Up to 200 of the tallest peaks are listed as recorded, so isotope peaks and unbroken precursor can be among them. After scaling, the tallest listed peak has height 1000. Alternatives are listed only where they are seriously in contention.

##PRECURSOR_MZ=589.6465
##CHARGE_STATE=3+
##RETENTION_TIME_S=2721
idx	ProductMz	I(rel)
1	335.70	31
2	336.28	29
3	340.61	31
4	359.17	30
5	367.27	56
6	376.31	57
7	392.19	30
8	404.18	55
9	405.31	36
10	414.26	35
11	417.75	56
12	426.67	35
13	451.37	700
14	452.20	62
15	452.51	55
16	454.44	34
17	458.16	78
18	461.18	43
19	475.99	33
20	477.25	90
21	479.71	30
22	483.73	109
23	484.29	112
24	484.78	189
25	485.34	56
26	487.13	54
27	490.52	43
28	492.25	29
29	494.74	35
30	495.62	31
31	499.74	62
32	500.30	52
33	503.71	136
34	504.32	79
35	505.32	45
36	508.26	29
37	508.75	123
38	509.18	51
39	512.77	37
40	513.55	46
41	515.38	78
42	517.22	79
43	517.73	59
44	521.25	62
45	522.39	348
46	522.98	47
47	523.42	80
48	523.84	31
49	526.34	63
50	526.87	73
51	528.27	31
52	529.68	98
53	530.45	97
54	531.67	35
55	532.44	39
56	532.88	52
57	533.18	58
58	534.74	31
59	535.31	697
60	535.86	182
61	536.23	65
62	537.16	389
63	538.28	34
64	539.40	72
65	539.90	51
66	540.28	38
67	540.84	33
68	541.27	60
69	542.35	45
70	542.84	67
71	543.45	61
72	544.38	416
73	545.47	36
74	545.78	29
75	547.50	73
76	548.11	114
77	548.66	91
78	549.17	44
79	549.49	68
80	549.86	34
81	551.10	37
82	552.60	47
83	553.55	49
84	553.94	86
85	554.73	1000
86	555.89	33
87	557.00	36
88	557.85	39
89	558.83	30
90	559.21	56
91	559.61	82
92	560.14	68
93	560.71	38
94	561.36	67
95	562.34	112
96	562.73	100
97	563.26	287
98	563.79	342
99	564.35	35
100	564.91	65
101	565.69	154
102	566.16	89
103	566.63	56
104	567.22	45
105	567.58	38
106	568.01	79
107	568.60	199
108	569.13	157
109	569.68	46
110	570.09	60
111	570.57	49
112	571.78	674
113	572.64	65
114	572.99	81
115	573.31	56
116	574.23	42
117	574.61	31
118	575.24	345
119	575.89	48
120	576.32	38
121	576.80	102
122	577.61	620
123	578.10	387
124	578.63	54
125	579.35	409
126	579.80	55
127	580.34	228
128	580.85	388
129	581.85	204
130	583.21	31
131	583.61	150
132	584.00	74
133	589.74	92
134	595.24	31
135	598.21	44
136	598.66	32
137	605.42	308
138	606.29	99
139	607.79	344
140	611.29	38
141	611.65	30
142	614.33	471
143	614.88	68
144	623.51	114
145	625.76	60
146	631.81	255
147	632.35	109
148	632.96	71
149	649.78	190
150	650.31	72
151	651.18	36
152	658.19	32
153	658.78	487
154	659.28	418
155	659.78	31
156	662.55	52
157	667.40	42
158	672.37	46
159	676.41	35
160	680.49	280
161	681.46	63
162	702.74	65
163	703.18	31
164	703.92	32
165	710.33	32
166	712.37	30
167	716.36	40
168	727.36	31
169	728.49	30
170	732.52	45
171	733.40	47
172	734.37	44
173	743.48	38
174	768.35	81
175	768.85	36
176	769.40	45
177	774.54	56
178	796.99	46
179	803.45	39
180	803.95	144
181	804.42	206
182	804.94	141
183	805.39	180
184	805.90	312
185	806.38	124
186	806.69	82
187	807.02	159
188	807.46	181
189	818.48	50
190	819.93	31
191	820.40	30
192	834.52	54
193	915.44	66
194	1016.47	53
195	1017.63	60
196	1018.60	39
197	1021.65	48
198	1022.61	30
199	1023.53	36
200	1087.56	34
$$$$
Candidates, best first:
1. (tmtpro)-GGEYGM(ox)TATGAK(tmtpro) (prob. 90%)
Modified residues: a TMTpro tag on the N-terminus, oxidation on M6 and a TMTpro tag on K12; Molecular formula: C63[13C]14H125N15[15N]4O25S; Monoisotopic mass: 1765.9166 Da; Mass error: +0.6 ppm; Intensity explained: 21%; Cleavages seen: 7 of 11; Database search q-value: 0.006; Protein: Integrin-like protein (KY5_0758c, A0A291Q2R0); Residues: 395-406; Taxon: Streptomyces formicae; Residues the ladder does not order: G1-G5
Fragment annotation: y(1)+ 451.37; y(2)+ 522.39; y(3)+ 579.35; y(4)+ 680.49; b(5)+ 768.35; b(6)+ 915.44; b(7)+ 1016.47; b(7)++ 508.75; b(8)+ 1087.56; b(8)++ 544.38; b(10)++ 623.51; b(11)++ 658.78; y(3)-NH3+ 562.34; b(8)-H2O++ 535.31; b(10)-H2O++ 614.33; y(1)+ isotope 452.20; y(4)+ isotope 681.46

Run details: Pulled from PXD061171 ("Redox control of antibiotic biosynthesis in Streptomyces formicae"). The analysed material came from Streptomyces formicae. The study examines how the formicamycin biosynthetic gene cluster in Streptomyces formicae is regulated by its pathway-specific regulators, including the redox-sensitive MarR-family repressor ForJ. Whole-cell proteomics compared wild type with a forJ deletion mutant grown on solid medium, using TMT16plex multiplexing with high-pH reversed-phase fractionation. Protein cleavage by trypsin. Precursors were fragmented using CID; instrument: Orbitrap Eclipse. Low-resolution MS/MS; allow 0.5 m/z on fragment masses.